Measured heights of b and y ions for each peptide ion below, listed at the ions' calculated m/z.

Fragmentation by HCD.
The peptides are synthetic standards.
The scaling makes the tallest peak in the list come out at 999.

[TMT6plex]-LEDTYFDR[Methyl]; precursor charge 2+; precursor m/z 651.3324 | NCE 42
189.135:999 = y1, 304.162:50 = y2, 343.254:150 = b1, 451.230:30 = y3
472.297:90 = b2, 587.324:290 = b3, 614.293:30 = y4, 688.371:160 = b4
715.341:170 = y5, 830.368:40 = y6, 851.435:70 = b5, 959.411:40 = y7
998.503:10 = b6, 1113.530:30 = b7

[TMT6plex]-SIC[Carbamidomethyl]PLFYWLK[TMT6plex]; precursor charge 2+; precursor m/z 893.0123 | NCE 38
317.202:899 = b1, 376.276:999 = y1, 430.286:649 = b2, 489.360:599 = y2
493.289:50 = y5^2+, 590.317:879 = b3, 598.357:10 = y7^2+, 675.439:569 = y3
678.373:10 = y8^2+, 687.370:80 = b4, 800.454:420 = b5, 838.502:420 = y4
947.522:450 = b6, 985.571:250 = y5, 1098.655:50 = y6, 1110.586:290 = b7
1195.708:340 = y7, 1296.665:100 = b8, 1355.738:150 = y8, 1409.749:50 = b9
1468.822:40 = y9

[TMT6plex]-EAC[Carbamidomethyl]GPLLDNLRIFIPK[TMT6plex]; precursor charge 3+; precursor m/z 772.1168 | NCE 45
237.168:10 = y2^2+, 359.213:400 = b1, 376.276:300 = y1, 430.250:190 = b2
473.328:999 = y2, 501.837:10 = y6^2+, 586.413:70 = y3, 590.281:200 = b3
615.400:120 = y8^2+, 647.302:480 = b4, 733.481:50 = y4, 734.893:50 = b11^2+
744.355:60 = b5, 791.435:10 = b12^2+, 834.524:10 = y12^2+, 846.565:40 = y5
857.439:280 = b6, 863.035:10 = y13^2+, 864.969:30 = b13^2+, 970.523:80 = b7
1085.550:140 = b8, 1199.593:70 = b9, 1229.793:20 = y8, 1312.677:20 = b10
1344.820:20 = y9, 1457.904:10 = y10, 1668.041:10 = y12, 1725.062:10 = y13
1728.930:10 = b13

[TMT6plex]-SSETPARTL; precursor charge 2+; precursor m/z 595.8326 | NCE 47
132.102:80 = y1, 233.150:160 = y2, 317.202:250 = b1, 389.251:80 = y3
404.234:220 = b2, 479.761:80 = b7^2+, 530.285:60 = b8^2+, 533.277:999 = b3
557.341:220 = y5, 634.325:929 = b4, 658.388:230 = y6, 731.377:30 = b5
802.414:170 = b6, 874.463:100 = y8

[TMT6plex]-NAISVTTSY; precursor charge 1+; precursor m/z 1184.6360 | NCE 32
269.113:10 = y2, 344.213:350 = b1, 415.250:909 = b2, 528.334:849 = b3
615.366:999 = b4, 714.435:480 = b5, 815.482:380 = b6, 916.530:160 = b7
1003.562:110 = b8

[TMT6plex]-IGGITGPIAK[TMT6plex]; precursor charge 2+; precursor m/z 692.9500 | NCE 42
343.254:839 = b1, 376.276:70 = y1, 400.276:360 = b2, 457.297:999 = b3
560.397:100 = y3, 570.381:729 = b4, 657.450:669 = y4, 671.429:569 = b5
714.471:849 = y5, 728.450:480 = b6, 815.519:639 = y6, 825.503:40 = b7
928.603:80 = y7, 985.624:90 = y8, 1042.646:549 = y9

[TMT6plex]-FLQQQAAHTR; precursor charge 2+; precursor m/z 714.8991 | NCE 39
175.119:999 = y1, 276.167:120 = y2, 377.239:779 = b1, 413.226:170 = y3
484.263:90 = y4, 490.323:360 = b2, 555.300:150 = y5, 577.319:80 = b8^2+
618.381:300 = b3, 683.358:220 = y6, 746.440:160 = b4, 811.417:220 = y7
874.498:210 = b5, 939.476:340 = y8, 945.536:310 = b6, 1016.573:440 = b7
1052.560:400 = y9

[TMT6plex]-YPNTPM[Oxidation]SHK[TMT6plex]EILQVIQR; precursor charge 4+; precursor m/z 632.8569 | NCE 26
175.119:130 = y1, 303.178:60 = y2, 393.234:240 = b1, 416.262:120 = y3
498.310:80 = y10^3+, 510.943:170 = b9^3+, 515.330:130 = y4, 527.321:90 = y11^3+
553.957:430 = b10^3+, 591.652:280 = b11^3+, 604.329:430 = b3, 608.684:999 = y13^3+
629.346:739 = b12^3+, 642.366:110 = y14^3+, 643.389:230 = y5, 672.033:230 = b13^3+
678.432:270 = y9^2+, 705.055:90 = b14^3+, 705.377:649 = b4, 712.731:120 = y16^3+
746.962:180 = y10^2+, 756.473:200 = y6, 790.478:340 = y11^2+, 863.995:100 = y12^2+
869.557:130 = y7, 912.522:280 = y13^2+, 998.599:120 = y8